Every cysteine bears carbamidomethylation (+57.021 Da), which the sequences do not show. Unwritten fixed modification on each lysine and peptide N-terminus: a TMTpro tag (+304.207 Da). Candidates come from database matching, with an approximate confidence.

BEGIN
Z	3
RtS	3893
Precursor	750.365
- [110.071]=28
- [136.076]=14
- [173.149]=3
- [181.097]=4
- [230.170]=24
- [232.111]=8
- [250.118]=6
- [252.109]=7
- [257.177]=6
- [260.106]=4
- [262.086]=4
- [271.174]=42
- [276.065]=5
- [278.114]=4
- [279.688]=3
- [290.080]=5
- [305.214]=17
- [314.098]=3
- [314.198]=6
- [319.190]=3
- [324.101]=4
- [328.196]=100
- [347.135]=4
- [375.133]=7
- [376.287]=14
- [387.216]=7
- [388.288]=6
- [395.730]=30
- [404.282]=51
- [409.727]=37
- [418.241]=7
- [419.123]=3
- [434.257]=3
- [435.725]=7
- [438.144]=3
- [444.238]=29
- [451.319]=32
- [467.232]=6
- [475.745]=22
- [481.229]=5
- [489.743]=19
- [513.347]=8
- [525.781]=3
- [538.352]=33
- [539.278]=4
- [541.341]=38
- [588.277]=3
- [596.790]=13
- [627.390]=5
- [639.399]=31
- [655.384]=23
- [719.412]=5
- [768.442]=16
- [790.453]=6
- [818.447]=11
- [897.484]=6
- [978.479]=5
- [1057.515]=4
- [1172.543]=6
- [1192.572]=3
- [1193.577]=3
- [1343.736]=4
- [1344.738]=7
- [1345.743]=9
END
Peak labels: y1 +K 451.319 | y2 +S 538.352 | y3 +T 639.399 | y4 +E 768.442 | y5 +E 897.484 | y6 +C 1057.515 | y7 +D 1172.543 | b1 +V 404.282 | b2 +H 541.341 | b2++ 271.174 | b3 +N 655.384 | b3++ 328.196 | b4 +Y 818.447 | b4++ 409.727 | b5 +C 978.479 | b5++ 489.743 | b6++ +V 539.278 | b7 +D 1192.572 | b7++ 596.790 | b3-H2O++ 319.190 | b5-NH3++ 481.229 | b7-NH3++ 588.277 | a1 376.287 | a2 513.347 | a3 627.390 | a4 790.453 | int. CV-CO 232.111 | int. NY-CO 250.118 | int. HN 252.109 | int. CV 260.106 | int. CE-CO 262.086 | int. DC 276.065 | int. NY 278.114 | int. CE 290.080 | int. YC 324.101 | int. CVD 375.133 | int. CEE 419.123 | int. NYC 438.144 | imm. H 110.071 | imm. Y 136.076 | intact tag 305.214 | b7 isotope 1193.577
First choice: VHNYCVDCEETSK
Estimated confidence: 99%
Lower-ranked matches: -
Modified residues: only the fixed ones
Chemical formula: C82[13C]14H151N21[15N]4O32S2
Calculated mass: 2248.0749 Da
Matched intensity: 76%
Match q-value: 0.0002

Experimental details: The biological material was derived from Homo sapiens. Cardiomyocytes were lysed in SDS, reduced, alkylated, digested with trypsin, labelled with TMTpro, pooled and split into 20 high-pH fractions. FFPE heart tissue was digested label-free. Both were run on nanoLC C18 with Orbitrap Exploris 480 DDA. Protease: trypsin. Fragment spectra were generated by HCD and measured on Orbitrap Exploris 480.